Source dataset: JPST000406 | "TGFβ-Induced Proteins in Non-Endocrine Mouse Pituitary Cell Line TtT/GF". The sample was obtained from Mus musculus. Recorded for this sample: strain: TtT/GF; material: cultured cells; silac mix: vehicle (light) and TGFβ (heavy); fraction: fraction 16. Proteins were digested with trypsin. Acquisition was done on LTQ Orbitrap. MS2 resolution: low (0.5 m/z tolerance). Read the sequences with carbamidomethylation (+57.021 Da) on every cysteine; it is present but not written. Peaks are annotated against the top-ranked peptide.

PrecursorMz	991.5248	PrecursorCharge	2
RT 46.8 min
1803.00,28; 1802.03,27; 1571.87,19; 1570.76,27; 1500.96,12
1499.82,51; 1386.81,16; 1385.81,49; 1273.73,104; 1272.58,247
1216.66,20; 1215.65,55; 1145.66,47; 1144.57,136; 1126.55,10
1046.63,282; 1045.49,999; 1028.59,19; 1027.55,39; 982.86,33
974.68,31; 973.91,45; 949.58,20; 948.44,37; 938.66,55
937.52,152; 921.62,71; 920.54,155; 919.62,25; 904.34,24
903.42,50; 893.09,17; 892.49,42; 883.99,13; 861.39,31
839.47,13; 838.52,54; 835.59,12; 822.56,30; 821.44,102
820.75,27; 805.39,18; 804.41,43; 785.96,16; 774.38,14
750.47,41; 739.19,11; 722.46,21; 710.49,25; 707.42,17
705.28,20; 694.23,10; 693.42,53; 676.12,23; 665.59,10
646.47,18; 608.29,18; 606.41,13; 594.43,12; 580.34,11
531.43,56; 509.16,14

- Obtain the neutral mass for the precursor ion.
  1981.035 Da, obtained as 2 × (m/z − 1.00728).

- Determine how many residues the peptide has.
  19 residues in total.

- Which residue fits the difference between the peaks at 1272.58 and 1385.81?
  The difference is 113.23, which corresponds to leucine or isoleucine (L/I), residue mass 113.08.

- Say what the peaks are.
  y4 (531.43) | y6 +QD (774.38) | y7 +S (861.39) | y8 +S (948.44) | y9 +P (1045.49) | y10 +V (1144.57) | y11 +A (1215.65) | y12 +G (1272.58) | y13 +L (1385.81) | y14 +N (1499.82) | y15 +A (1570.76) | b7 (710.49) | b9 +GA (838.52) | b10 +V (937.52) | b18 (1802.03) | y9-H2O (1027.55) | y10-H2O (1126.55) | b6-NH3 (580.34) | b7-NH3 (693.42) | b8-NH3 (750.47) | b9-NH3 (821.44) | b10-H2O (919.62) | b10-NH3 (920.54) | b7-NH3 M+1 (694.23) | b9-NH3 M+1 (822.56) | b9 M+1 (839.47) | b10-NH3 M+1 (921.62) | b10 M+1 (938.66) | y8 M+1 (949.58) | y9 M+1 (1046.63) | y10 M+1 (1145.66) | y11 M+1 (1216.66) | y12 M+1 (1273.73) | y13 M+1 (1386.81) | y14 M+1 (1500.96) | y15 M+1 (1571.87) | b18 M+1 (1803.00)

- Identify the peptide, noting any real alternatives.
  VVNVANLGAVPSSQDNVHR[+6.0201], near certain, 99%

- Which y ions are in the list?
  y4, y6, y7, y8, y9, y10, y11, y12, y13, y14 and y15.